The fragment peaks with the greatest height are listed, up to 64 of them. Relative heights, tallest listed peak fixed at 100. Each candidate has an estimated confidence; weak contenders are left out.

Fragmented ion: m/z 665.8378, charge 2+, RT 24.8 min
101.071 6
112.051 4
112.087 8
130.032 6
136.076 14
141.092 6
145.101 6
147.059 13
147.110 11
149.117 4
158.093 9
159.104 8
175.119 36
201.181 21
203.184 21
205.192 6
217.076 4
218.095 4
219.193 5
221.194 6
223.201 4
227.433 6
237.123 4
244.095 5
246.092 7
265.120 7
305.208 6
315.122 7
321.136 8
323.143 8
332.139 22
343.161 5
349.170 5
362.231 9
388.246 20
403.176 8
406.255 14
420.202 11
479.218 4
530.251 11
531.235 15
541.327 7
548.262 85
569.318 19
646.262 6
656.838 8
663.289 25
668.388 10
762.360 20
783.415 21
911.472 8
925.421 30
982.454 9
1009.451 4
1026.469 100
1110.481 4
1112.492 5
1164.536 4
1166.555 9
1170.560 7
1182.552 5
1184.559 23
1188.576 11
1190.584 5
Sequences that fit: {"(+304.21)-TYVDQAC(+71.04)R": "probable, 90%"}
Formula: C49[13C]7H91N16[15N]O18S
Error: -3.3 ppm
Share of listed intensity explained: 53%
Cleavages seen: 7 of 7
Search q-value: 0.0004
Measured neutral mass: 1329.661 Da
Marked peaks: [(101.071, "Imm-Q"), (112.087, "Imm-R-NH3"), (136.076, "Imm-Y"), (158.093, "y_1-NH3"), (175.119, "y_1"), (218.095, "int AC(+71.04)-CO"), (244.095, "int DQ"), (246.092, "int AC(+71.04)"), (323.143, "y_5-H2O(2+)"), (332.139, "y_2-NH3"), (343.161, "int VDQ"), (349.170, "y_2"), (403.176, "y_3-NH3"), (406.255, "b_1"), (420.202, "y_3"), (530.251, "y_4-H2O"), (531.235, "y_4-NH3"), (541.327, "a_2"), (548.262, "y_4"), (569.318, "b_2"), (646.262, "y_5-NH3"), (656.838, "p-H2O(2+)"), (663.289, "y_5"), (668.388, "b_3"), (762.360, "y_6"), (783.415, "b_4"), (911.472, "b_5"), (925.421, "y_7")]

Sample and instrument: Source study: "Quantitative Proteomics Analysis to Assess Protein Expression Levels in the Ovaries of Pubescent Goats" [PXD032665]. Species of origin: Capra hircus. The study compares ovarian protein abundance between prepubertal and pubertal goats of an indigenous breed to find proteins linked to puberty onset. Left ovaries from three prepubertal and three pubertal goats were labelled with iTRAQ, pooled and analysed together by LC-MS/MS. Conditions of this sample: strain: Anhui white goat; material: ovary; itraq mix: prepubertal and pubertal ovaries. Proteolysis: trypsin. MS instrument: Q Exactive HF.